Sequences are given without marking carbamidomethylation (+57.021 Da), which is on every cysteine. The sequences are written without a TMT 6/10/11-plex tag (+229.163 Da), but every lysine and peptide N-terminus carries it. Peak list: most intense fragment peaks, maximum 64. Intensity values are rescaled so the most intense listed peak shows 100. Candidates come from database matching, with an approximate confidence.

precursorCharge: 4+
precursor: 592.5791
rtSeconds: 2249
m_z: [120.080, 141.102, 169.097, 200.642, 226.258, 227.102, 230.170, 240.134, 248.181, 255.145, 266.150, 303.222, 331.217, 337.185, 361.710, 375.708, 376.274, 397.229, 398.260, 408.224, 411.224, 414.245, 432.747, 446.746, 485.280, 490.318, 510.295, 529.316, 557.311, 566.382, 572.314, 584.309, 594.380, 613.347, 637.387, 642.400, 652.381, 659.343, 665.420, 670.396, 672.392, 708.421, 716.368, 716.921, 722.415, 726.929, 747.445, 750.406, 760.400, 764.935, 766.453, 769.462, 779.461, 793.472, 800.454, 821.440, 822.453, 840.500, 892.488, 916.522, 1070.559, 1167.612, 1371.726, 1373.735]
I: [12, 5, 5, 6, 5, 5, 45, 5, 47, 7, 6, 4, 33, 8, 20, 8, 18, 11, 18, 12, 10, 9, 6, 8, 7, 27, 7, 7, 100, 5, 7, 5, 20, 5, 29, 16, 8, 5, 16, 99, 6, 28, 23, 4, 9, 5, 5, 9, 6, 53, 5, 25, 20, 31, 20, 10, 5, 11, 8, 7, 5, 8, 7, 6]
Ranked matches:
1) PAPVAQPPAAAPPSAVGSSAAAPR: very strong, 99%
Elemental formula: C102[13C]4H172N29[15N]O31 | Precursor mass error: -1.5 ppm | Share of listed intensity explained: 22% | Cleavages seen: 12 of 23 | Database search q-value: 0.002 | Neutral mass: 2366.287 Da | Residues whose order the peaks leave open: P1-A2, P3-V4, P7-A11, P13-A15, A21-R24
Labelled peaks: y4 = 414.245; y5 = 485.280; y6 = 572.314; y7 = 659.343; y8 = 716.368; y9^2 = 408.224; y12 = 1070.559; y13 = 1167.612; y13^2 = 584.309; b2 = 398.260; b4 = 594.380; b5 = 665.420; b6 = 793.472; y2-NH3 = 255.145; a4 = 566.382; cleaved tag = 230.170

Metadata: Sample origin: Homo sapiens. Sample details: strain: SaOS-2; material: osteosarcoma cells; tmt mix: MST4 overexpression and empty vector control, three replicates each. The sample was digested using trypsin. Mass spectrometer Orbitrap Fusion, fragmentation HCD.